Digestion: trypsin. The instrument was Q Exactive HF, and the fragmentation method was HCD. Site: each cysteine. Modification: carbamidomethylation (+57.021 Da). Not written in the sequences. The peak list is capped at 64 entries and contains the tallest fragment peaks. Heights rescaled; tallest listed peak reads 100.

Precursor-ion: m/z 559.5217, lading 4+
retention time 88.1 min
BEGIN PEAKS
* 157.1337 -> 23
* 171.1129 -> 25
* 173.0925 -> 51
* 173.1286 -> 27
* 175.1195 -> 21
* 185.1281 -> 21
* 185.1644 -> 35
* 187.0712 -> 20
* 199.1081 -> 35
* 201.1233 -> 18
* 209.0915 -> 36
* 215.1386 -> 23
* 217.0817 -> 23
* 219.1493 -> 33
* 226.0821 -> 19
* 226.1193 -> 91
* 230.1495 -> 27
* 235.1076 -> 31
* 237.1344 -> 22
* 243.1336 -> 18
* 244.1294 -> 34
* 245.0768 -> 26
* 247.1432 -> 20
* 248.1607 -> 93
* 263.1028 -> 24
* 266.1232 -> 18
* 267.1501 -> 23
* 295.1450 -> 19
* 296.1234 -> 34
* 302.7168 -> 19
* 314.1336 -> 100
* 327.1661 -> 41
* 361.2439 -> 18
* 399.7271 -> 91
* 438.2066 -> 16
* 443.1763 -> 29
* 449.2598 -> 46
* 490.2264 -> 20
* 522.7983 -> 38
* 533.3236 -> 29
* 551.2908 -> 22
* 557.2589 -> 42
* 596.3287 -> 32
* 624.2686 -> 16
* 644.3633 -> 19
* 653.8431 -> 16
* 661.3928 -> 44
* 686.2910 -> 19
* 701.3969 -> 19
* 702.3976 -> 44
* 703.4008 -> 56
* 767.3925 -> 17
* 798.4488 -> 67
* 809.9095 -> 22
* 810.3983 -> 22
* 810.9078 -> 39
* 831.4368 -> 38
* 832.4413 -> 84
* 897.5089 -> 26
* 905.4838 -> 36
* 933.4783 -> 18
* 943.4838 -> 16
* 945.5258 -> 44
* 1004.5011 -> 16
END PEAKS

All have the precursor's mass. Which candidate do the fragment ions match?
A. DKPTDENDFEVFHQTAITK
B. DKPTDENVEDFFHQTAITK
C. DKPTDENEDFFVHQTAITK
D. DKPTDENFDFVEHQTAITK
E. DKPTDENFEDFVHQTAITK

DKPTDENEDFFVHQTAITK, labeled C. b and y ions matched in the spectrum: 11 for A, 10 for B, 14 for C, 9 for D and 12 for E.

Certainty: confident
Peak assignments: y2 at 248.1607; y3 at 361.2439; y5 at 533.3236; y6 at 661.3928; y7 at 798.4488; y7^2+ at 399.7271; y8 at 897.5089; y8^2+ at 449.2598; y9^2+ at 522.7983; y10^2+ at 596.3287; y11^2+ at 653.8431; b2 at 244.1294; b5 at 557.2589; b6 at 686.2910; y2-H2O at 230.1495; y6-NH3 at 644.3633; b2-H2O at 226.1193; int. PTD-H2O at 296.1234; int. PTD at 314.1336; int. HQTA at 438.2066; int. PTDE at 443.1763